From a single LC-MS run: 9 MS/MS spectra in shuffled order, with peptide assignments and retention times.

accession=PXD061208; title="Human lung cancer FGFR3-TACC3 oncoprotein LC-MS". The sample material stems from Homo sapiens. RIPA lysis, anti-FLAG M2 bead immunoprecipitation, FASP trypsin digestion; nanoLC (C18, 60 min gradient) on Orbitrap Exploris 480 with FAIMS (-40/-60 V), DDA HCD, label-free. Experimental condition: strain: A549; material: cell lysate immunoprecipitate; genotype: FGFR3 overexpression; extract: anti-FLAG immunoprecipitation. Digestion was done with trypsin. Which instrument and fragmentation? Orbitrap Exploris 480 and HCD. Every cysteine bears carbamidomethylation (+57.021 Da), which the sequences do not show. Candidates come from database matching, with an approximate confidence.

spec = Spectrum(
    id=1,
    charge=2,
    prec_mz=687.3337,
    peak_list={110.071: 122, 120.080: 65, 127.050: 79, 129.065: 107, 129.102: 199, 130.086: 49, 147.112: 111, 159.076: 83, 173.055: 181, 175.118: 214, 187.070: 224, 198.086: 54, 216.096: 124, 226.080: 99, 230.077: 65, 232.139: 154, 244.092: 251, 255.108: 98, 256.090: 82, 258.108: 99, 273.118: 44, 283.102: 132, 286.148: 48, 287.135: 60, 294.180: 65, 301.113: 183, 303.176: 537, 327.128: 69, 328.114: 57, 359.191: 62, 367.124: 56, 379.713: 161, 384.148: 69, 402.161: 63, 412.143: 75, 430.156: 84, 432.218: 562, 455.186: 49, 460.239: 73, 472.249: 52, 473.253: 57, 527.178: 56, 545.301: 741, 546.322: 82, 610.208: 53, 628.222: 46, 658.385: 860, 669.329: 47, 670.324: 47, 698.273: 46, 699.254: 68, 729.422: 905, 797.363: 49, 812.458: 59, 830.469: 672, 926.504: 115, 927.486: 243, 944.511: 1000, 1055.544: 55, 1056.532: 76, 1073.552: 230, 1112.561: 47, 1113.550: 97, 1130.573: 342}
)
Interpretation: GDAGENTALLEAGR
Match probability: 99%
Annotation: {"129.065": "AG internal", "159.076": "DA-CO internal", "173.055": "b2", "175.118": "y1", "187.070": "DA internal", "216.096": "a3", "226.080": "b3-H2O", "232.139": "y2", "244.092": "b3", "258.108": "AGE internal", "273.118": "a4", "283.102": "b4-H2O", "286.148": "y3-NH3", "287.135": "NTA internal", "301.113": "b4", "303.176": "y3", "402.161": "a5", "412.143": "b5-H2O", "430.156": "b5", "432.218": "y4", "545.301": "y5", "628.222": "b7-NH3", "658.385": "y6", "698.273": "b8-H2O", "699.254": "b8-NH3", "729.422": "y7", "812.458": "y8-H2O", "830.469": "y8", "926.504": "y9-H2O", "927.486": "y9-NH3", "944.511": "y9", "1055.544": "y10-H2O", "1056.532": "y10-NH3", "1073.552": "y10", "1112.561": "y11-H2O", "1113.550": "y11-NH3", "1130.573": "y11"}
Eluted at 30.2 min

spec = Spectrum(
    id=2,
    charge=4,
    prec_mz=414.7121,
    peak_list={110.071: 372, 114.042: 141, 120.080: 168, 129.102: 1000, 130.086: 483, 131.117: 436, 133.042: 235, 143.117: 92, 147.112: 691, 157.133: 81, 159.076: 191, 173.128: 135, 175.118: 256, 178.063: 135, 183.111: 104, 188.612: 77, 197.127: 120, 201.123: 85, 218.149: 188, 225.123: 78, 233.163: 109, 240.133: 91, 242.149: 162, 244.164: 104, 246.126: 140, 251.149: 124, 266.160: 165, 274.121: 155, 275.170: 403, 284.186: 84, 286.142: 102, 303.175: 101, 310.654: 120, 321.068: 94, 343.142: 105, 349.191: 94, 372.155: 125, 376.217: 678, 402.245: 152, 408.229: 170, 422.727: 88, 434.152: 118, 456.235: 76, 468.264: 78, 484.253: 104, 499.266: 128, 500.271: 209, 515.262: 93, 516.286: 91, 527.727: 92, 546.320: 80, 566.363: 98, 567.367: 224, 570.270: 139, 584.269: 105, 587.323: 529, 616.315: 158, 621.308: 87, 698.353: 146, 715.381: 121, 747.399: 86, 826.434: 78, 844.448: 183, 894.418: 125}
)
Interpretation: LCCLHKPGGSGLTGAK
Match probability: 99%
Annotation: {"110.071": "immonium H", "129.102": "y1-H2O", "130.086": "y1-NH3", "133.042": "immonium C(cam)", "147.112": "y1", "188.612": "y4^2", "201.123": "y2-NH3", "218.149": "y2", "246.126": "a2", "274.121": "b2", "275.170": "y3", "376.217": "y4", "408.229": "y13^3", "422.727": "y10^2", "434.152": "b3", "546.320": "y6", "584.269": "b11^2", "747.399": "y9", "826.434": "y10-H2O", "844.448": "y10"}
Eluted at 22.0 min

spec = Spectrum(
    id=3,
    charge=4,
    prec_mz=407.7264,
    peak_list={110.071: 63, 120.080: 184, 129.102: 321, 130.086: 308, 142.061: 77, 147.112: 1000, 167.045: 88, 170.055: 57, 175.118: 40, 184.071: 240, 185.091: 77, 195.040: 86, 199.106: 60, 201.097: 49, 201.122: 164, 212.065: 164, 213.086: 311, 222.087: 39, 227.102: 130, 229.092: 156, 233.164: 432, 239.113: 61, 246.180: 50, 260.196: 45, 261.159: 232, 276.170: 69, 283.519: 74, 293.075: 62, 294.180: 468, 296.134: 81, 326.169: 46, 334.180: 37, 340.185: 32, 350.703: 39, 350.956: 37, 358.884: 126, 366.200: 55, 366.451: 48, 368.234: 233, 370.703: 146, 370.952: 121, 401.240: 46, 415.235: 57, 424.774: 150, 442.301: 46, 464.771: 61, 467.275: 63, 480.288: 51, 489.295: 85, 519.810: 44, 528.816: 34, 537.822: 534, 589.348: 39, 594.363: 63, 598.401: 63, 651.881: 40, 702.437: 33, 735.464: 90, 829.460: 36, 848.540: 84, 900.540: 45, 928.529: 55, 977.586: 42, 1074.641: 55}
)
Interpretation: NNPDIPELHRPVVK
Match probability: 99%
Annotation: {"110.071": "immonium H", "129.102": "y1-H2O", "130.086": "y1-NH3", "147.112": "y1", "185.091": "PD-CO internal", "199.106": "PE-CO internal", "201.097": "a2", "212.065": "b2-NH3", "213.086": "PD internal", "227.102": "PE internal", "229.092": "b2", "246.180": "y2", "283.519": "y7^3", "326.169": "PDI internal", "340.185": "IPE internal", "350.703": "y12^4", "350.956": "y12^4+i", "358.884": "y9^3", "368.234": "y6^2", "424.774": "y7^2", "442.301": "y4", "467.275": "y12^3", "480.288": "y8-H2O^2", "489.295": "y8^2", "528.816": "y9-H2O^2", "537.822": "y9^2", "594.363": "y10^2", "598.401": "y5", "651.881": "y11^2", "735.464": "y6", "848.540": "y7", "977.586": "y8", "1074.641": "y9"}
Eluted at 30.1 min

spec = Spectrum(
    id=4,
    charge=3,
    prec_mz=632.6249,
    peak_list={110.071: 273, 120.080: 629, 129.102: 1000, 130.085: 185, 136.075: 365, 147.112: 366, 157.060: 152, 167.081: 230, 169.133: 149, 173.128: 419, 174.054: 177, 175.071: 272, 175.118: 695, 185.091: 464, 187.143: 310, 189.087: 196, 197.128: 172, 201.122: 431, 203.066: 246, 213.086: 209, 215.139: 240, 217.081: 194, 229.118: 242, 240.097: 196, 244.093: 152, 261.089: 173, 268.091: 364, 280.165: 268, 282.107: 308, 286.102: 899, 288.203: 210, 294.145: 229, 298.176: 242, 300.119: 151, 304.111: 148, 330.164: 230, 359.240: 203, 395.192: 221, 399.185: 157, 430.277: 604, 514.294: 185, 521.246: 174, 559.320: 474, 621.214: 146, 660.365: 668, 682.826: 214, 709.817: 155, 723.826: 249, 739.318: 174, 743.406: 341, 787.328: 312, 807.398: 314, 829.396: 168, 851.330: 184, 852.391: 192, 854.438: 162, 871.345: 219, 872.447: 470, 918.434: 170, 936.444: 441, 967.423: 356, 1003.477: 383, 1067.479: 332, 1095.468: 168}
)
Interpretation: DSTLDPSLMEM(+15.99)TEAALR
Match probability: 99%
Annotation: {"175.071": "a2", "175.118": "y1", "203.066": "b2", "280.165": "y5^2", "282.107": "DPS-H2O internal", "286.102": "b3-H2O", "288.203": "y2", "298.176": "PSL internal", "300.119": "DPS internal", "304.111": "b3", "330.164": "TLD internal", "359.240": "y3", "395.192": "y7-H2O^2", "399.185": "b4-H2O", "430.277": "y4", "559.320": "y5", "660.365": "y6", "682.826": "y12^2", "743.406": "y7-CH4SO", "807.398": "y7", "829.396": "b8", "872.447": "y8-CH4SO", "918.434": "y8-H2O", "936.444": "y8", "1067.479": "y9"}
Eluted at 48.7 min

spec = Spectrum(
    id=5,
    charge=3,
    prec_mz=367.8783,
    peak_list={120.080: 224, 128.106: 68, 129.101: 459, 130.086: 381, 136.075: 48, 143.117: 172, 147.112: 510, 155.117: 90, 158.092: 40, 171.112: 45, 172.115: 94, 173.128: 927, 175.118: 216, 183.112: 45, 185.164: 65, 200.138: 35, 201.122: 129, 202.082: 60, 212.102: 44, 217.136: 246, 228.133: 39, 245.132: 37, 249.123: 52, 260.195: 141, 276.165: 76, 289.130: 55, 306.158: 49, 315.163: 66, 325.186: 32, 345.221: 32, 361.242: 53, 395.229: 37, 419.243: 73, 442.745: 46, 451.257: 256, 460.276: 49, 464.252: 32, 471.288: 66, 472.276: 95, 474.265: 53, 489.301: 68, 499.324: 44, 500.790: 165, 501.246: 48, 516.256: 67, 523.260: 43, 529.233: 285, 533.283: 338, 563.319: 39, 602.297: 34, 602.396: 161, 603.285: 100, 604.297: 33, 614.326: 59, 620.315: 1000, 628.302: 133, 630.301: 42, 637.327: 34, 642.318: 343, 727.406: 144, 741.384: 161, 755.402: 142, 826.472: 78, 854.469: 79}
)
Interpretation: TVNREELLK
Match probability: 99%
Annotation: {"129.101": "y1-H2O", "130.086": "y1-NH3", "147.112": "y1", "173.128": "a2", "183.112": "b2-H2O", "201.122": "b2", "260.195": "y2", "315.163": "b3", "442.745": "y7-NH3^2", "451.257": "y7^2", "500.790": "y8^2", "529.233": "NREE internal"}
Eluted at 22.6 min

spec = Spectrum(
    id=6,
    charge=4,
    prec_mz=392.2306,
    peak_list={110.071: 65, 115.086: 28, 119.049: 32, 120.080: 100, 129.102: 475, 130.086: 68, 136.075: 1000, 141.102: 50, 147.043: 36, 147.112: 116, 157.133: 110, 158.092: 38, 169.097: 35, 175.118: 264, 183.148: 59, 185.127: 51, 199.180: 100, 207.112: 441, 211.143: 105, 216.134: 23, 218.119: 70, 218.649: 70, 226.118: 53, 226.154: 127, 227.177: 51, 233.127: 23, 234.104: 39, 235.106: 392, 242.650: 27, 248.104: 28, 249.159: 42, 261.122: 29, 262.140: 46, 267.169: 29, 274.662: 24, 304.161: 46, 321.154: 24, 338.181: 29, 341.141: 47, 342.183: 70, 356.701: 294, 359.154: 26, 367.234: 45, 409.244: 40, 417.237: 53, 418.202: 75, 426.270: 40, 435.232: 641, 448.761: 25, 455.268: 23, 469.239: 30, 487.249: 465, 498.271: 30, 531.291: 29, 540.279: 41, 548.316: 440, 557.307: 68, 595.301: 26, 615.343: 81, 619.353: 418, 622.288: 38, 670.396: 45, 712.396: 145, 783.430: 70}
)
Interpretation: SKPLMLIAPKPQDK
Match probability: 99%
Annotation: {"129.102": "y1-H2O", "130.086": "y1-NH3", "147.112": "y1", "216.134": "b2", "262.140": "y2", "341.141": "PQD internal", "342.183": "PLM internal", "356.701": "y6^2", "409.244": "b4-NH3", "426.270": "b4", "448.761": "y8^2", "455.268": "PLML internal", "469.239": "y4-H2O", "487.249": "y4", "540.279": "b5-NH3", "557.307": "b5", "615.343": "y5", "670.396": "b6", "712.396": "y6", "783.430": "y7"}
Eluted at 30.6 min

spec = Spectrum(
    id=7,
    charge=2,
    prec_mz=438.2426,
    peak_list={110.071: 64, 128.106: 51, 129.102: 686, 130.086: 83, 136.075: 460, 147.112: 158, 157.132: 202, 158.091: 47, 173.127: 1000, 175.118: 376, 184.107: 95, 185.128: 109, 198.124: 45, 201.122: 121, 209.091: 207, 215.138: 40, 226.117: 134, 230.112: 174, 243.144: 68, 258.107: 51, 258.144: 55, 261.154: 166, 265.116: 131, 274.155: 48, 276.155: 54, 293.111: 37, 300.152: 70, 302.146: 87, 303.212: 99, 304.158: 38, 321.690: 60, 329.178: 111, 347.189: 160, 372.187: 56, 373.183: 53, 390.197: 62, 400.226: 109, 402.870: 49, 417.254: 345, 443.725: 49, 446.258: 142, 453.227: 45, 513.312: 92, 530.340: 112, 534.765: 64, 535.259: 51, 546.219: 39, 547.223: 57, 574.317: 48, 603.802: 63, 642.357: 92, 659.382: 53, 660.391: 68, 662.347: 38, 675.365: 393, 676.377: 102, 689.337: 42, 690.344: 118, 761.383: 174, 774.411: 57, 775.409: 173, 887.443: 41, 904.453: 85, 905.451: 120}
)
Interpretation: SITQVAEK
Match probability: 99%
Annotation: {"129.102": "y1-H2O", "130.086": "y1-NH3", "147.112": "y1", "173.127": "a2", "201.122": "b2", "258.144": "y2-H2O", "276.155": "y2", "300.152": "VAE internal", "329.178": "y3-H2O", "347.189": "y3", "446.258": "y4", "574.317": "y5", "675.365": "y6"}
Probable second peptide in the scan: NKYEDEINKR/3 at m/z 436.89, with y1 175.118, b2 243.144, y2 303.212, y3 417.254, y4 530.340, y5 659.382, y6 774.411
Eluted at 18.8 min

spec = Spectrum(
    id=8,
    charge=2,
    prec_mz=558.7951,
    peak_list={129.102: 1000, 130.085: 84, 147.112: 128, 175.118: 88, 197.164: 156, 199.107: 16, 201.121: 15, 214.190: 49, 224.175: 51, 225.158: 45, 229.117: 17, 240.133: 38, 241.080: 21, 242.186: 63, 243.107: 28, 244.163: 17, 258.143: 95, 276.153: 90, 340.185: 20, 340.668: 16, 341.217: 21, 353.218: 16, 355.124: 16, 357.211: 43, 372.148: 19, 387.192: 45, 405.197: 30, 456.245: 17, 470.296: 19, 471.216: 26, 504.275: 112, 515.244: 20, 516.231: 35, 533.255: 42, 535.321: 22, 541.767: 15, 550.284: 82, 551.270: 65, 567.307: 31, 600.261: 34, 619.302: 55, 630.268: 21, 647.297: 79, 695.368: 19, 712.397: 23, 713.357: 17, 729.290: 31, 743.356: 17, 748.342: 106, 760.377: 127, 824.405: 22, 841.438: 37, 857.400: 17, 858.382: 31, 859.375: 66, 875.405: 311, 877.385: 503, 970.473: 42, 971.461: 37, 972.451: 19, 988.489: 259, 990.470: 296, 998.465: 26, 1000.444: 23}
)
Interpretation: KLDLNQEEK
Match probability: 99%
Annotation: {"129.102": "y1-H2O", "130.085": "y1-NH3", "147.112": "y1", "201.121": "LD-CO internal", "214.190": "a2", "224.175": "b2-H2O", "225.158": "b2-NH3", "229.117": "LD internal", "242.186": "b2", "243.107": "NQ internal", "258.143": "y2-H2O", "276.153": "y2", "340.185": "b3-NH3", "357.211": "b3", "372.148": "NQE internal", "405.197": "y3", "456.245": "LDLN internal", "470.296": "b4", "471.216": "DLNQ internal", "515.244": "y4-H2O", "516.231": "y4-NH3", "533.255": "y4", "550.284": "parent-NH3^2", "567.307": "b5-NH3", "630.268": "y5-NH3", "647.297": "y5", "695.368": "b6-NH3", "712.397": "b6", "743.356": "y6-NH3", "760.377": "y6", "824.405": "b7-NH3", "841.438": "b7", "857.400": "y7-H2O", "858.382": "y7-NH3", "875.405": "y7", "970.473": "b8", "971.461": "y8-NH3", "988.489": "y8"}
Eluted at 19.3 min

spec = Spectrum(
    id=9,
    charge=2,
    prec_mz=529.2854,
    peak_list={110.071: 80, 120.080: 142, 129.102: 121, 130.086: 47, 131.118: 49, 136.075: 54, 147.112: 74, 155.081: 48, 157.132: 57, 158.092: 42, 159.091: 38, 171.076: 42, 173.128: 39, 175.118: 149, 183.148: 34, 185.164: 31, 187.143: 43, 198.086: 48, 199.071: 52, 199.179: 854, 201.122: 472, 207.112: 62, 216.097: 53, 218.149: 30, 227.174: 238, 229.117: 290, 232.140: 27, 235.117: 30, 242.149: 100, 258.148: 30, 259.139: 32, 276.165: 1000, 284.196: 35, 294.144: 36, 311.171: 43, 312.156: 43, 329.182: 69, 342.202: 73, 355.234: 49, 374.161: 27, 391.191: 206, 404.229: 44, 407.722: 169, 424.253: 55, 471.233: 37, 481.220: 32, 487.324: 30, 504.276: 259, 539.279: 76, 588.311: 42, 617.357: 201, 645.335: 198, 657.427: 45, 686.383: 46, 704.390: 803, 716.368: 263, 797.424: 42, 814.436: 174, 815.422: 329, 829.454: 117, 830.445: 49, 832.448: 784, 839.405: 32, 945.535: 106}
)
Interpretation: DLLAGPSWAK
Match probability: 99%
Annotation: {"129.102": "y1-H2O", "130.086": "y1-NH3", "147.112": "y1", "159.091": "immonium W", "201.122": "a2", "218.149": "y2", "229.117": "b2", "342.202": "b3", "404.229": "y3", "588.311": "y5", "645.335": "y6", "716.368": "y7", "829.454": "y8"}
Probable second peptide in the scan: LLQSLLDTR/2 at m/z 529.81, with y1 175.118, b2 227.174, y2 276.165, b3 355.234, y3 391.191, y4 504.276, y5 617.357, y6 704.390, y7 832.448, y8 945.535
Eluted at 41.0 min